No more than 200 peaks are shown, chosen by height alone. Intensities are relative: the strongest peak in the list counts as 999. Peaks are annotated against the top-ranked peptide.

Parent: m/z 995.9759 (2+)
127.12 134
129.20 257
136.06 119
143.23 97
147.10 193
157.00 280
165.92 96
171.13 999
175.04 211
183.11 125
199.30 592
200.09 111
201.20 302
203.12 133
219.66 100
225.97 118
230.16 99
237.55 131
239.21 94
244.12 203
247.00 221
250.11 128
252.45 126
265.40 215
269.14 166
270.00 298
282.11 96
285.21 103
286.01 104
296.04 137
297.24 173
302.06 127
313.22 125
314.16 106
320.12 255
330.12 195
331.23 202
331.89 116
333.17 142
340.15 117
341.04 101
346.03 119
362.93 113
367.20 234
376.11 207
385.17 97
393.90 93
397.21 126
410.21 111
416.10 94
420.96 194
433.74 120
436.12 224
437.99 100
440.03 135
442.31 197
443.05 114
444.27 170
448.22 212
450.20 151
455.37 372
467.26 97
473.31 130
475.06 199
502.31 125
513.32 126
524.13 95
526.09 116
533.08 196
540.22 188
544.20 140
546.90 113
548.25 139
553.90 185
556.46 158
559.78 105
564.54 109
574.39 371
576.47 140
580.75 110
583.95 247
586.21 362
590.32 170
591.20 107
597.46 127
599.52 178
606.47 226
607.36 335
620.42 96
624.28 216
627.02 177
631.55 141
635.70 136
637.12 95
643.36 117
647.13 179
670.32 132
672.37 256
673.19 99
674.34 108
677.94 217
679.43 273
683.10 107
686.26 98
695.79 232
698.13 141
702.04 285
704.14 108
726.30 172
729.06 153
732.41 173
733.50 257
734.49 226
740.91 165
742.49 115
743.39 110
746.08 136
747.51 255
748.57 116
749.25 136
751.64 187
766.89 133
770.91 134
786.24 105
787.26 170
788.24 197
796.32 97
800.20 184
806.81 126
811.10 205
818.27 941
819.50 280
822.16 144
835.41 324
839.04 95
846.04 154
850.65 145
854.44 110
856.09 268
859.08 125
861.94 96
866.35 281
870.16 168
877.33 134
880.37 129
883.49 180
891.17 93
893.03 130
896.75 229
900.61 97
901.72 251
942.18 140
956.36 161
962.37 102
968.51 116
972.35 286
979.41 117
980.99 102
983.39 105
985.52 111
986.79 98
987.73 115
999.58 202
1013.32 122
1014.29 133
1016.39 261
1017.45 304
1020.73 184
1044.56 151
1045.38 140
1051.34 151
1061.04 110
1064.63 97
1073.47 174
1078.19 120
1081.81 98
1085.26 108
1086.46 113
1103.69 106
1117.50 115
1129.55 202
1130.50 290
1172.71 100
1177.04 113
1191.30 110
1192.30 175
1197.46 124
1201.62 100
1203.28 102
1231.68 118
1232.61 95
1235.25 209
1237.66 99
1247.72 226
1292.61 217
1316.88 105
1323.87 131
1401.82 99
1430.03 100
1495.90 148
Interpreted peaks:
136.06 imm(Y)
147.10 y1+
171.13 a2+
199.30 b2+
270.00 b3+
376.11 y3+
818.27 y7+
877.33 b8+
1016.39 y9-H3PO4+
1129.55 y10-H3PO4+
1292.61 y11-H3PO4+
Peptide call: VVAETTYIDT[Phospho]PDTETKK
Reliability: firm
Could also be: none close
Modified residues: phosphorylation on T10
Calculated mass: 1989.9184 Da
Error: +9.5 ppm
Precursor neutral mass: 1989.937 Da
Order not fixed by the main ion series: E4-I8, D9-T10, P11-E14, T15-K16

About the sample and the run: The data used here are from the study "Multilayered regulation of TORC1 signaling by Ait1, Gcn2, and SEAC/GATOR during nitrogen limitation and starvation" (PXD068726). Material from Saccharomyces cerevisiae was analysed. Cleavage enzyme: trypsin. Acquisition was done on Orbitrap Fusion Lumos. MS2 resolution: low (0.5 m/z tolerance).